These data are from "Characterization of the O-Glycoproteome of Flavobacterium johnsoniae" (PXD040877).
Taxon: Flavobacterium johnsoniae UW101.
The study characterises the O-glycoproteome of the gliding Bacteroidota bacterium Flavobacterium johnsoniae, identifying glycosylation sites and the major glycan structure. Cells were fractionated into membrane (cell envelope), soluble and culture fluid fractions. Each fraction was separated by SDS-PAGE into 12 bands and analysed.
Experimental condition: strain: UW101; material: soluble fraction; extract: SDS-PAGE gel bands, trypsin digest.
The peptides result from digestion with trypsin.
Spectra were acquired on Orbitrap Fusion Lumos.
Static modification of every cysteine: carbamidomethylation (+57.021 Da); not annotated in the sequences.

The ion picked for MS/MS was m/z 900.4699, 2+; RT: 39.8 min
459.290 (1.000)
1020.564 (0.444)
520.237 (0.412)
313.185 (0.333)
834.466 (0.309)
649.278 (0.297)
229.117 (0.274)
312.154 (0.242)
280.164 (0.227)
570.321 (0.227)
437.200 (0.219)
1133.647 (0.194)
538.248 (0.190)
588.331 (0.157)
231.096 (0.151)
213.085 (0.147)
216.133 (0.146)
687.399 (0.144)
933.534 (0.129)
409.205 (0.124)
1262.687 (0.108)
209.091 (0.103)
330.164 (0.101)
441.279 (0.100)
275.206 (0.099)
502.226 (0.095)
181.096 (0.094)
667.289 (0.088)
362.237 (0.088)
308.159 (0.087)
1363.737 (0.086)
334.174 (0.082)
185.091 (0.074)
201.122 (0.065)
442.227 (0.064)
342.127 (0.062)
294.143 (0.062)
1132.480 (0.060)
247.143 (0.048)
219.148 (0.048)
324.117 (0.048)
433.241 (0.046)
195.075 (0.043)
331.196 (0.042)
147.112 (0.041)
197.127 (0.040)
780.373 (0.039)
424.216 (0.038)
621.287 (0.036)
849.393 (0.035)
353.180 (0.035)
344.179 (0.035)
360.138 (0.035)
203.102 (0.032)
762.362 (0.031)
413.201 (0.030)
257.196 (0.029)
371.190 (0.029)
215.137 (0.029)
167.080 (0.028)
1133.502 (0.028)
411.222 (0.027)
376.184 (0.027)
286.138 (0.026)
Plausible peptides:
1. [-17.0265]-QPVETEISVFVEPSKK	almost certain
Modifications: cyclisation to pyroglutamate on the N-terminus; Formula: C82H130N18O27; Theoretical neutral mass: 1798.9353 Da; Precursor mass error: -5.6 ppm; Bond coverage: 14 of 15; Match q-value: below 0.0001; Source protein: Candidate beta-glycosidase Glycoside hydrolase family 30 (Fjoh_1562, A5FJM0); Order taken from the database: Q1-P2
Peak assignments:
459.290 (1.000) = y4
1020.564 (0.444) = y9
520.237 (0.412) = b5-H2O
313.185 (0.333) = internal-PSK
834.466 (0.309) = y7
649.278 (0.297) = b6-H2O
229.117 (0.274) = internal-VE
312.154 (0.242) = internal-VET-H2O
280.164 (0.227) = a3
570.321 (0.227) = y5-H2O
437.200 (0.219) = b4
1133.647 (0.194) = y10
538.248 (0.190) = b5
588.331 (0.157) = y5
231.096 (0.151) = internal-ET
213.085 (0.147) = internal-ET-H2O
216.133 (0.146) = internal-SK
687.399 (0.144) = y6
933.534 (0.129) = y8
409.205 (0.124) = a4
1262.687 (0.108) = y11
209.091 (0.103) = b2
330.164 (0.101) = internal-VET
441.279 (0.100) = y4-H2O
275.206 (0.099) = y2
502.226 (0.095) = ?
181.096 (0.094) = a2
667.289 (0.088) = b6
362.237 (0.088) = y3
308.159 (0.087) = b3
1363.737 (0.086) = y12
334.174 (0.082) = internal-SVF
185.091 (0.074) = internal-PS
201.122 (0.065) = internal-IS
442.227 (0.064) = internal-EPSK
342.127 (0.062) = internal-ETE-H2O
294.143 (0.062) = ?
1132.480 (0.060) = ?
247.143 (0.048) = internal-VF
219.148 (0.048) = internal-VF-CO
324.117 (0.048) = ?
433.241 (0.046) = internal-SVFV
195.075 (0.043) = ?
331.196 (0.042) = ?
147.112 (0.041) = y1
197.127 (0.040) = internal-PV
780.373 (0.039) = b7
424.216 (0.038) = ?
621.287 (0.036) = ?
849.393 (0.035) = b8-H2O
353.180 (0.035) = ?
344.179 (0.035) = internal-TEI
360.138 (0.035) = internal-ETE
203.102 (0.032) = internal-ET-CO
762.362 (0.031) = b7-H2O
413.201 (0.030) = internal-VEPS
257.196 (0.029) = y2-H2O
371.190 (0.029) = ?
215.137 (0.029) = ?
167.080 (0.028) = internal-PS-H2O
1133.502 (0.028) = ?
411.222 (0.027) = ?
376.184 (0.027) = internal-FVE
286.138 (0.026) = ?